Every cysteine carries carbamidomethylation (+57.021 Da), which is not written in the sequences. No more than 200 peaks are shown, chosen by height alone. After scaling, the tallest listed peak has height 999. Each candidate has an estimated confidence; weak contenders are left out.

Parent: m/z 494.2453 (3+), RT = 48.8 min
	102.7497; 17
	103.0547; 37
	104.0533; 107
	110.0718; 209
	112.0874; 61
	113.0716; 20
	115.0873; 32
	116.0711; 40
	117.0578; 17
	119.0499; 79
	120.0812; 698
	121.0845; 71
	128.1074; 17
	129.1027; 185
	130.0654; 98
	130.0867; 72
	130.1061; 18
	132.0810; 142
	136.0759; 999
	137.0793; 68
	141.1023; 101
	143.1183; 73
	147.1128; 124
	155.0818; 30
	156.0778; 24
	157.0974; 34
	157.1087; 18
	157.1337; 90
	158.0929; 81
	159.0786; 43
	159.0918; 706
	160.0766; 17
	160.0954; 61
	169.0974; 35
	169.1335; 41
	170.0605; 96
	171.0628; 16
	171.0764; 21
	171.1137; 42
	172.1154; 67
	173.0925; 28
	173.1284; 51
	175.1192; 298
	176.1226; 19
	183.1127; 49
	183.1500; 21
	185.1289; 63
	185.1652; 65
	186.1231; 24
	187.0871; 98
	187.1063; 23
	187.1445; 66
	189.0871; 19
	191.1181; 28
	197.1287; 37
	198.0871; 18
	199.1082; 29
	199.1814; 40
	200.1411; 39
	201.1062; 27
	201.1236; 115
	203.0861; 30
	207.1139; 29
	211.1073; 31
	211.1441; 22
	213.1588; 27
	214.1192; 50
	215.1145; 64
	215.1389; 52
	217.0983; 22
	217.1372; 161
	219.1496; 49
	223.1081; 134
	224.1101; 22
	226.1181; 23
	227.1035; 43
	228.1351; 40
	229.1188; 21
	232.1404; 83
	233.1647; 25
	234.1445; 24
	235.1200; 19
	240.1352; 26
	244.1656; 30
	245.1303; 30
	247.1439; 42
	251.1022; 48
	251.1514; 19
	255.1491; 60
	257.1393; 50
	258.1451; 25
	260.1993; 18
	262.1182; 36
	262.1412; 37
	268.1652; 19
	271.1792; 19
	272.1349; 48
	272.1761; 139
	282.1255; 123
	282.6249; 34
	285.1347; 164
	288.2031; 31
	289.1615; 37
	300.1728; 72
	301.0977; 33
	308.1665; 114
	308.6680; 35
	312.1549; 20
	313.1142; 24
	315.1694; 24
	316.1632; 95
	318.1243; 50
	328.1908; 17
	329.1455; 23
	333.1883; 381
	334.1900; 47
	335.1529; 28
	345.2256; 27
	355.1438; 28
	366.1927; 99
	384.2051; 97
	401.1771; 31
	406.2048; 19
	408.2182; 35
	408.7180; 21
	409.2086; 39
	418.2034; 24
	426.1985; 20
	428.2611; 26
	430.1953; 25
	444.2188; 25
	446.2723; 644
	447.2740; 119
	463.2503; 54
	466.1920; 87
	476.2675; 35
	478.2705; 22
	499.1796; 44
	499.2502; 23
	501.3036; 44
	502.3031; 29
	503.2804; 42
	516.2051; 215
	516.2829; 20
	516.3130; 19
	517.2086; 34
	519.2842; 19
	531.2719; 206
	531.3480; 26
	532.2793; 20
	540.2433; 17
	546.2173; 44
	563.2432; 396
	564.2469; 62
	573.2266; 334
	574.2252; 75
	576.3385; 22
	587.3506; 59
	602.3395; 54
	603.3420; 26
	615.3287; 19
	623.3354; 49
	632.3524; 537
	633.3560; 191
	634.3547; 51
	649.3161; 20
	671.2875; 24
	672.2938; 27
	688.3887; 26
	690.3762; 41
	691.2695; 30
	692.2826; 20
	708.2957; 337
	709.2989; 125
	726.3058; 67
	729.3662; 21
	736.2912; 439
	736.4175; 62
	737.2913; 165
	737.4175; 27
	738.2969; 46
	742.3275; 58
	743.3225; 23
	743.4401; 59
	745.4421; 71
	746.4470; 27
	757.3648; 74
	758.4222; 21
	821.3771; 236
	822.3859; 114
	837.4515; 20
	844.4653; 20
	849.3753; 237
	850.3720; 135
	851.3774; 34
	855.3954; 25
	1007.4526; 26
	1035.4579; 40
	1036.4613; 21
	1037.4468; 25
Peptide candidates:
  RDEDGYLWITGR	high
Mods: none
Formula: C65H97N19O21
Bonds covered: 10 of 11
Residues the ladder does not order: R1-D2
Annotated peaks: [(112.0874, "Imm-R-NH3"), (136.0759, "Imm-Y"), (137.0793, "Imm-Y M+1"), (157.1087, "y1-H2O"), (158.0929, "y1-NH3"), (159.0918, "Imm-W"), (160.0954, "Imm-W M+1"), (175.1192, "y1"), (176.1226, "y1 M+1"), (187.1445, "internal-IT-CO"), (197.1287, "internal-IT-H2O"), (215.1145, "y2-NH3"), (215.1389, "internal-IT"), (232.1404, "y2"), (272.1349, "b2"), (272.1761, "internal-LW-CO"), (300.1728, "internal-LW"), (308.1665, "y5-NH3(2+)"), (308.6680, "y5-NH3(2+) M+1"), (316.1632, "y3-NH3"), (333.1883, "y3"), (334.1900, "y3 M+1"), (401.1771, "b3"), (428.2611, "y4-H2O"), (446.2723, "y4"), (447.2740, "y4 M+1"), (499.1796, "b4-NH3"), (516.2051, "b4"), (517.2086, "b4 M+1"), (573.2266, "b5"), (574.2252, "b5 M+1"), (615.3287, "y5-NH3"), (632.3524, "y5"), (633.3560, "y5 M+1"), (634.3547, "y5 M+2"), (708.2957, "a6"), (709.2989, "a6 M+1"), (736.2912, "b6"), (737.2913, "b6 M+1"), (738.2969, "b6 M+2"), (745.4421, "y6"), (746.4470, "y6 M+1"), (821.3771, "a7"), (822.3859, "a7 M+1"), (849.3753, "b7"), (850.3720, "b7 M+1"), (851.3774, "b7 M+2"), (1007.4526, "a8"), (1035.4579, "b8"), (1036.4613, "b8 M+1")]

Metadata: Enzymatic digestion was performed using trypsin. These are HCD spectra.